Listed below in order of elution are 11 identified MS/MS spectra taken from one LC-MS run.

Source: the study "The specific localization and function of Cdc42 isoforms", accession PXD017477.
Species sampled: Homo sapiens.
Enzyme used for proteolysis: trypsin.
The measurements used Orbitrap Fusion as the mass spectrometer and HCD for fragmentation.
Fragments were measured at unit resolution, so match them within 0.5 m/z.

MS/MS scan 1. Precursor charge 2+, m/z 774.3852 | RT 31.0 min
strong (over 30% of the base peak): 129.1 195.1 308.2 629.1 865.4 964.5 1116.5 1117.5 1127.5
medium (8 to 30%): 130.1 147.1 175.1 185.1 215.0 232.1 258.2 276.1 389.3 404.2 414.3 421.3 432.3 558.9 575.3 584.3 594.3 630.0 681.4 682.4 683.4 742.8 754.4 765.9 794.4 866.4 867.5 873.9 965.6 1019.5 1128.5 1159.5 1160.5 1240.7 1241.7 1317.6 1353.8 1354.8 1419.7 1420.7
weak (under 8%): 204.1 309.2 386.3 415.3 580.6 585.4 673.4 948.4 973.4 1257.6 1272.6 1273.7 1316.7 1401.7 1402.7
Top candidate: KCSLPAEEDSVLEK
Posterior probability: 0.90
Marked peaks: 129.1 -> y1-H2O+, 147.1 -> y1+, 204.1 -> a2+, 215.0 -> b2-NH3+, 232.1 -> b2+, 258.2 -> y2-H2O+, 276.1 -> y2+, 389.3 -> y3+, 404.2 -> a4+, 414.3 -> b4-H2O+, 432.3 -> b4+, 558.9 -> y10++, 575.3 -> y5+, 673.4 -> y6-NH3+, 948.4 -> y8+, 973.4 -> b9+, 1019.5 -> y9+, 1116.5 -> y10+, 1117.5 -> y10+ M+1, 1159.5 -> b11+, 1272.6 -> b12+, 1273.7 -> b12+ M+1, 1316.7 -> y12+, 1419.7 -> y13+

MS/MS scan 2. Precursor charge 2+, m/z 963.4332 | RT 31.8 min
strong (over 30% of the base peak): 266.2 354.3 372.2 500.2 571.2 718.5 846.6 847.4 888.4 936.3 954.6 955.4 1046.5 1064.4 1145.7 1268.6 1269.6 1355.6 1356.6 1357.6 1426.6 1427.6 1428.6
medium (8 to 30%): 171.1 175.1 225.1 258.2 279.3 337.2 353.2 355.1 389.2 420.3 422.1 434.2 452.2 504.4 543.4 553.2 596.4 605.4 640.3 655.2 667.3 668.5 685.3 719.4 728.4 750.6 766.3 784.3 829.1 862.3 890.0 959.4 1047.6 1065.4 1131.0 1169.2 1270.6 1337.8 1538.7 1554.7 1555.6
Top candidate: FSHQASGFQCDLTTNNR
Posterior probability: 0.90
Marked peaks: 175.1 -> y1+, 372.2 -> b3+, 500.2 -> b4+, 504.4 -> y4+, 553.2 -> b5-H2O+, 571.2 -> b5+, 605.4 -> y5+, 640.3 -> b6-H2O+, 718.5 -> y6+, 719.4 -> y6+ M+1, 846.6 -> y15++, 862.3 -> b8+, 890.0 -> y16++, 936.3 -> y8+, 954.6 -> p-H2O++, 1064.4 -> y9+, 1065.4 -> y9+ M+1, 1268.6 -> y11+, 1355.6 -> y12+, 1356.6 -> y12+ M+1, 1426.6 -> y13+, 1427.6 -> y13+ M+1, 1554.7 -> y14+, 1555.6 -> y14+ M+1

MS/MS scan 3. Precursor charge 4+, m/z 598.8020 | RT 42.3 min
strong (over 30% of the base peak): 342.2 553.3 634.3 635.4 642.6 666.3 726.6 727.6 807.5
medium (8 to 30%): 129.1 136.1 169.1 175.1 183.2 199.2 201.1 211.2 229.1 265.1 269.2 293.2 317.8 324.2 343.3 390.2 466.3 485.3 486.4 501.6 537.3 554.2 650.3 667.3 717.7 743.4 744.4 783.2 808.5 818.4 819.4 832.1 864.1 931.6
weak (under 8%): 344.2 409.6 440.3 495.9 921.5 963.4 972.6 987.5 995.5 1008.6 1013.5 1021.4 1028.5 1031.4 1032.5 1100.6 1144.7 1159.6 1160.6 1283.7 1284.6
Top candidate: YEETQKEVHNLNQLLYSQR
Posterior probability: 0.99
Modifications: none; Monoisotopic mass: 2391.1819 Da
Marked peaks: 136.1 -> Imm-Y, 175.1 -> y1+, 265.1 -> a2+, 293.2 -> b2+, 390.2 -> y3+, 553.3 -> y4+, 554.2 -> y4+ M+1, 634.3 -> b5-NH3+, 635.4 -> b5-NH3+ M+1, 666.3 -> y5+, 667.3 -> y5+ M+1, 807.5 -> y13++ or b13++, 864.1 -> b14++, 1021.4 -> y8+, 1100.6 -> b18-H2O++, 1144.7 -> b9+

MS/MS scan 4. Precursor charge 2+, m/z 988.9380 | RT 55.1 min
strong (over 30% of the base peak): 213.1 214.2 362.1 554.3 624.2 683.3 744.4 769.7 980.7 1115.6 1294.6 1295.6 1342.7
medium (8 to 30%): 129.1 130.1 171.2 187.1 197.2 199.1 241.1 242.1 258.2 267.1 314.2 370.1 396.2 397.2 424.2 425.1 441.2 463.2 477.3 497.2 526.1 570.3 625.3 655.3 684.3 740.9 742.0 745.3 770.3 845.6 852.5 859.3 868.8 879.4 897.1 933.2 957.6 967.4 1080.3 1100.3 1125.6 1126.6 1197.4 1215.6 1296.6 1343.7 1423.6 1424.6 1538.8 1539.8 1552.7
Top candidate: IACHEEPVMDLDFDSQK
Posterior probability: 0.90
Marked peaks: 258.2 -> y2-NH3+, 362.1 -> y3+, 397.2 -> a4+, 425.1 -> b4+, 477.3 -> y4+, 526.1 -> a5+, 554.3 -> b5+, 624.2 -> y5+, 625.3 -> y5+ M+1, 683.3 -> b6+, 684.3 -> b6+ M+1, 879.4 -> b8+, 897.1 -> y15++, 967.4 -> y8+, 1125.6 -> b10+, 1126.6 -> b10+ M+1, 1197.4 -> y10+, 1294.6 -> y11+, 1295.6 -> y11+ M+1, 1423.6 -> y12+, 1424.6 -> y12+ M+1, 1552.7 -> y13+

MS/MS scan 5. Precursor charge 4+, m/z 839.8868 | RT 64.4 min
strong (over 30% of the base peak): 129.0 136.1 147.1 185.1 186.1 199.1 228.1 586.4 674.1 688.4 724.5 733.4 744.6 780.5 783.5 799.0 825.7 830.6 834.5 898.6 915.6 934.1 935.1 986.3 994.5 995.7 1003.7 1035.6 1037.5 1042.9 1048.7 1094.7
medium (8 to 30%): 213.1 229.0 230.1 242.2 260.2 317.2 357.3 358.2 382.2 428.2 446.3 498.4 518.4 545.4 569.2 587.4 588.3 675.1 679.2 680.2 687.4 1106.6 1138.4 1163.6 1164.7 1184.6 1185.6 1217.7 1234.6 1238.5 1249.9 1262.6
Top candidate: DPYCLSYHCASHLAGAAAASASCAHDPAAAAAALK
Posterior probability: 0.90
Marked peaks: 136.1 -> Imm-Y, 147.1 -> y1+, 185.1 -> a2+, 213.1 -> b2+, 242.2 -> y2-H2O+, 260.2 -> y2+, 518.4 -> y11++, 679.2 -> b6+, 783.5 -> y9+, 799.0 -> y18++, 834.5 -> y19++, 898.6 -> y10+ or y21++, 934.1 -> y22++, 994.5 -> y32+++, 1035.6 -> y11+, 1106.6 -> y12+, 1138.4 -> y26++

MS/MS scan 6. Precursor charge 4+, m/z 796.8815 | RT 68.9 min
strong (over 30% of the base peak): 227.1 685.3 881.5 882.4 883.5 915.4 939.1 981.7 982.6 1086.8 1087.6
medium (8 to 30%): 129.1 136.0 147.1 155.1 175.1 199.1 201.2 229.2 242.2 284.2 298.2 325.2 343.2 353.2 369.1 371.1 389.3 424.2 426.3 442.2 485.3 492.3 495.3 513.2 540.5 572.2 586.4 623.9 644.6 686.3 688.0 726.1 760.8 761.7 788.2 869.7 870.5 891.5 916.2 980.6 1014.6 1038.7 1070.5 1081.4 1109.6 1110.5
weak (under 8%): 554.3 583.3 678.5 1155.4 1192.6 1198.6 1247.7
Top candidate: SGPEAALYSHPLPESCLGEHEVPVPSYYR
Posterior probability: 0.90
Marked peaks: 136.0 -> Imm-Y, 175.1 -> y1+, 242.2 -> b3+, 343.2 -> y5++ or a4+, 353.2 -> b4-H2O+, 371.1 -> b4+, 424.2 -> b5-H2O+, 442.2 -> b5+, 513.2 -> b6+, 623.9 -> y10++, 685.3 -> y5+, 686.3 -> y5+ M+1, 881.5 -> y7+, 915.4 -> y24+++, 939.1 -> y25+++, 980.6 -> y8+, 981.7 -> y17++, 1038.7 -> b20++, 1086.8 -> y19++, 1109.6 -> y9+, 1155.4 -> y20++, 1198.6 -> y21++

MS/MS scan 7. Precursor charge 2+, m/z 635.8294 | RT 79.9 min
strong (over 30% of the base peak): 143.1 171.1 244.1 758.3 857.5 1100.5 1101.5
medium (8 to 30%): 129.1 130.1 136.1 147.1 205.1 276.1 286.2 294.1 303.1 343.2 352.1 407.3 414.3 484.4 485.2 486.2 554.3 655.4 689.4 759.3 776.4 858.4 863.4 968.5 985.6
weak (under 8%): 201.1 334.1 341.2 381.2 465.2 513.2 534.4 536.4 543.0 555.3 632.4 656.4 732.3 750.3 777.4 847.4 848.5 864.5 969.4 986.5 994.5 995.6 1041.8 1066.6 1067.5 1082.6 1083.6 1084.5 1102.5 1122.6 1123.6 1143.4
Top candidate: AVDQVCTFLFK
Posterior probability: 0.90
Marked peaks: 129.1 -> y1-H2O+, 143.1 -> a2+, 147.1 -> y1+, 171.1 -> b2+, 276.1 -> y2-H2O+, 286.2 -> b3+, 294.1 -> y2+, 407.3 -> y3+, 414.3 -> b4+, 484.4 -> y8-H2O++, 485.2 -> a5+, 513.2 -> b5+, 536.4 -> y4-H2O+, 554.3 -> y4+, 655.4 -> y5+, 656.4 -> y5+ M+1, 758.3 -> y6+, 759.3 -> y6+ M+1, 847.4 -> b8-NH3+, 848.5 -> b8-NH3+ M+1, 857.5 -> y7+, 858.4 -> y7+ M+1, 968.5 -> y8-NH3+, 969.4 -> y8-NH3+ M+1, 985.6 -> y8+, 986.5 -> y8+ M+1, 1082.6 -> y9-H2O+, 1083.6 -> y9-NH3+, 1084.5 -> y9-NH3+ M+1, 1100.5 -> y9+, 1101.5 -> y9+ M+1

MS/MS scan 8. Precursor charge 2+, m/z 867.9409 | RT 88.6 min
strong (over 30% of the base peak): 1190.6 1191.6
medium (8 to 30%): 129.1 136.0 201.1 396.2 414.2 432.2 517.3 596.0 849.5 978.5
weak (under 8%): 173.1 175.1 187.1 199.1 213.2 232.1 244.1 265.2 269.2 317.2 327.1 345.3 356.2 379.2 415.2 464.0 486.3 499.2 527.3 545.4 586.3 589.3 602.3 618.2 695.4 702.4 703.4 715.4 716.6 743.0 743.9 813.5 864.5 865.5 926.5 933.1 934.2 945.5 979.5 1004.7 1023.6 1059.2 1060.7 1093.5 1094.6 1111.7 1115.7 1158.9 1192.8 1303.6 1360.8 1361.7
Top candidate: SLSSGIPDEFICPITR
Posterior probability: 0.90
Marked peaks: 173.1 -> a2+, 175.1 -> y1+, 201.1 -> b2+, 414.2 -> b5-H2O+, 432.2 -> b5+, 486.3 -> y4+, 517.3 -> a6+, 527.3 -> b6-H2O+, 545.4 -> b6+, 589.3 -> y5+, 596.0 -> y10++, 702.4 -> y6+, 849.5 -> y7+, 978.5 -> y8+, 979.5 -> y8+ M+1, 1093.5 -> y9+, 1094.6 -> y9+ M+1, 1190.6 -> y10+, 1191.6 -> y10+ M+1, 1303.6 -> y11+, 1360.8 -> y12+, 1361.7 -> y12+ M+1

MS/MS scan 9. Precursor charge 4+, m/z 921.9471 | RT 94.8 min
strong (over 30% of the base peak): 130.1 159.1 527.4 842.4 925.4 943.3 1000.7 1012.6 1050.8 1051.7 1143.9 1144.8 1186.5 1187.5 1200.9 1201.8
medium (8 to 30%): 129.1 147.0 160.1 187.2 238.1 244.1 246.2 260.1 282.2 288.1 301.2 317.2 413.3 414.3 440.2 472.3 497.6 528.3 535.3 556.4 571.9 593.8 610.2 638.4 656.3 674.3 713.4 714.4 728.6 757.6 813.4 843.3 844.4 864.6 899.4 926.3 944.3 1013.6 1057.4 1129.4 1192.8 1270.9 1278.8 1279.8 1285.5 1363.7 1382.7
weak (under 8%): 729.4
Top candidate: HTQENCETWGVNGETGTLVDMKELGIWEPLAVK
Posterior probability: 0.90
Marked peaks: 129.1 -> y1-H2O+, 130.1 -> y1-NH3+, 147.0 -> y1+, 159.1 -> Imm-W, 246.2 -> y2+, 317.2 -> y3+, 472.3 -> b8++, 527.4 -> y5+, 528.3 -> y5+ M+1, 593.8 -> b10++, 610.2 -> b5+, 638.4 -> y6-H2O+, 656.3 -> y6+, 713.4 -> b6+, 757.6 -> y13++, 842.4 -> y7+ or b7+, 864.6 -> y15++, 925.4 -> b8-H2O+, 943.3 -> b8+, 944.3 -> b8+ M+1, 1012.6 -> y9+, 1013.6 -> y9+ M+1, 1050.8 -> y19++, 1129.4 -> b9+, 1143.9 -> y21++, 1186.5 -> b10+, 1187.5 -> b10+ M+1, 1200.9 -> y22++, 1278.8 -> y24++, 1285.5 -> b11+, 1382.7 -> y12+

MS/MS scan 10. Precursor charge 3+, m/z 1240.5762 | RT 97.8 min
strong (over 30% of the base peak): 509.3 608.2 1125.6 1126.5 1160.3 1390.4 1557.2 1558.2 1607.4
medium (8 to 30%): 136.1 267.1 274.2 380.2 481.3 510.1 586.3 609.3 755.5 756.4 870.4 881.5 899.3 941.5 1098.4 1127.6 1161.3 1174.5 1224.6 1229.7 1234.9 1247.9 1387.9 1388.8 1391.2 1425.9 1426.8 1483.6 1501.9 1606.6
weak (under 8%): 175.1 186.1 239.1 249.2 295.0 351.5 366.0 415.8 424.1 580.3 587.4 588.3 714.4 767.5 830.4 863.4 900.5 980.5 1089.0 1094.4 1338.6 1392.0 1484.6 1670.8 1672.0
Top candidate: LEHEVFDAGEVFGIMQVEEVEEEEDEAAREVR
Posterior probability: 0.90
Modifications: none; Monoisotopic mass: 3718.6945 Da
Marked peaks: 175.1 -> y1+, 274.2 -> y2+, 351.5 -> y6++, 380.2 -> b3+, 415.8 -> y7++, 481.3 -> a4+, 509.3 -> b4+, 510.1 -> b4+ M+1, 580.3 -> a5+, 608.2 -> b5+, 609.3 -> b5+ M+1, 755.5 -> b6+, 830.4 -> y7+, 870.4 -> b7+, 941.5 -> b8+, 980.5 -> b9-H2O+, 1089.0 -> y18++, 1160.3 -> y30+++, 1174.5 -> y20++, 1234.9 -> p-H2O+++, 1247.9 -> y21++, 1387.9 -> b24++, 1390.4 -> y24++, 1425.9 -> y25++, 1483.6 -> y26++, 1557.2 -> y27++, 1606.6 -> y28++, 1670.8 -> y29++

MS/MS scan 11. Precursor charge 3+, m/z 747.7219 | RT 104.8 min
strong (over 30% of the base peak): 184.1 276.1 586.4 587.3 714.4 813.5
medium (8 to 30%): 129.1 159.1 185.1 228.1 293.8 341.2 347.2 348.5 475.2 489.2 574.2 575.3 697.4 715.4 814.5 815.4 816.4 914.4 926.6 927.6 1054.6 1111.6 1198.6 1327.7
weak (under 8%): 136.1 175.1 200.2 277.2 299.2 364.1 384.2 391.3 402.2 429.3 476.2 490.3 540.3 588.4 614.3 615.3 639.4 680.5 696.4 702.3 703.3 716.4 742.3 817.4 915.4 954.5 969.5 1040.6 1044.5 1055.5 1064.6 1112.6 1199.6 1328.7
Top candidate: EQSKLEVKVWDPNSPLTDR
Posterior probability: 0.85
Also possible: none of these (confidence 0.15)
Modifications: none; Monoisotopic mass: 2240.1437 Da
Marked peaks: 159.1 -> Imm-W, 175.1 -> y1+, 293.8 -> b5++, 391.3 -> y3+, 586.4 -> b5+, 587.3 -> b5+ M+1, 614.3 -> b10++, 697.4 -> b6-H2O+, 714.4 -> y12++